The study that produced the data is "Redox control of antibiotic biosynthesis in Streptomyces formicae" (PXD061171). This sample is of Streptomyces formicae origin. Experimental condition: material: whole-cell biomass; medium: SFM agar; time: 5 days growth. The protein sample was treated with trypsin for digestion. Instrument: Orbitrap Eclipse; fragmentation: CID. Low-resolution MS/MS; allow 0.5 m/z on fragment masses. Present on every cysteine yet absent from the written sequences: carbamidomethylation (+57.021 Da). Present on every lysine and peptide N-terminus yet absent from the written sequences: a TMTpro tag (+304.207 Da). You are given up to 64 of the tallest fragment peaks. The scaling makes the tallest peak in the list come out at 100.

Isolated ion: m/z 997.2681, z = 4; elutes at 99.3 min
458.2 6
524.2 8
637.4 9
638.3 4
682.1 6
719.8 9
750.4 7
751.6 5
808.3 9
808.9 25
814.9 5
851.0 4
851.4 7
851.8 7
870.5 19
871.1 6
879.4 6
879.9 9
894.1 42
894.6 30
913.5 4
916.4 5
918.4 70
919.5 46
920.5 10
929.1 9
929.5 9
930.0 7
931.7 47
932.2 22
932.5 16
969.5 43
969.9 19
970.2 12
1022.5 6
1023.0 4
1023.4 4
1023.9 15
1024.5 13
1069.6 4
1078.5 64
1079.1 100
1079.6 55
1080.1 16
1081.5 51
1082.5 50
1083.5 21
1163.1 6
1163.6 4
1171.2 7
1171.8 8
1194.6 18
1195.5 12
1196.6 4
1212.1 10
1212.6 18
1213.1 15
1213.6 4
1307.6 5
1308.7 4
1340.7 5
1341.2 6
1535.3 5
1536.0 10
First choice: ASDAAVDRPADIAAEVEGLPAVGAGALLYPDTFPDAR [90%]
Modifications: only the fixed ones
Molecular formula: C170[13C]7H278N44[15N]2O58
Calculated mass: 3985.0394 Da
Precursor mass error: +1.0 ppm
Share of listed intensity explained: 33%
Cleavages seen: 10 of 36
Taxon: Streptomyces formicae
Order taken from the database: A1-A14, E17-L19, P20-V22, G23-A26, P30-F33, P34-R37
Fragment annotation:
- y4, 458.2
- y8, 918.4
- y9, 1081.5
- y10, 1194.6
- y11, 1307.6
- b14++, 814.9
- b15++, 879.9
- b16++, 929.5
- b19++, 1079.1
- b22++, 1212.6
- b19-H2O++, 1069.6
- y8 isotope, 919.5
- y10 isotope, 1195.5
- y11 isotope, 1308.7